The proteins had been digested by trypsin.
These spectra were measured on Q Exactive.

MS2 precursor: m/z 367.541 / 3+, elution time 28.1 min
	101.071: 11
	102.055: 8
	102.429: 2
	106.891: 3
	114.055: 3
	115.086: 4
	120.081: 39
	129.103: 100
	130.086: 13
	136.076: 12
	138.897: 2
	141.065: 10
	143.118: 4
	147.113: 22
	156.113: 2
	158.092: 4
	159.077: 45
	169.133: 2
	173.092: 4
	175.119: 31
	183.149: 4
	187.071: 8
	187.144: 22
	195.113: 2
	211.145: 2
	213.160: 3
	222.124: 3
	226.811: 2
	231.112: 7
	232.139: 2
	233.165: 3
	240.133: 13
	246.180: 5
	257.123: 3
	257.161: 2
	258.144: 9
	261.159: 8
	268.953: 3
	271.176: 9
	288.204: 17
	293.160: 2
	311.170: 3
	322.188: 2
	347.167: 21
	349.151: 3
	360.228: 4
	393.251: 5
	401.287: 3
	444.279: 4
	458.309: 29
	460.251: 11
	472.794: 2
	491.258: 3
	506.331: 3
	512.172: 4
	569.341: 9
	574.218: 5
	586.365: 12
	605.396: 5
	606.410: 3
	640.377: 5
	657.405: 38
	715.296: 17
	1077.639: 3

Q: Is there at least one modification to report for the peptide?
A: No modifications to list.

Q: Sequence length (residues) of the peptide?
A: Length: 10 residues.

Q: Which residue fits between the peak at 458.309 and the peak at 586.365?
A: Here the gap is 128.056, a match for glutamine (Q) with its residue mass of 128.059.

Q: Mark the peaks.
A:
immonium Q	101.071
immonium E	102.055
y1-NH3	158.092
a2	159.077
y1	175.119
b2	187.071
internal AQG	257.123
y2-NH3	271.176
y2	288.204
y7^2+	393.251
y3	401.287
y4	458.309
y5-NH3	569.341
y5	586.365
y6-NH3	640.377
y6	657.405

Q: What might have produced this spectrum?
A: DAEKAQGLLR
Assignment confidence: 99%

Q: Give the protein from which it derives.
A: Small ribosomal subunit protein bS20 (rpsT, A0A0B7GX13, Treponema phagedenis), residues 43 to 52.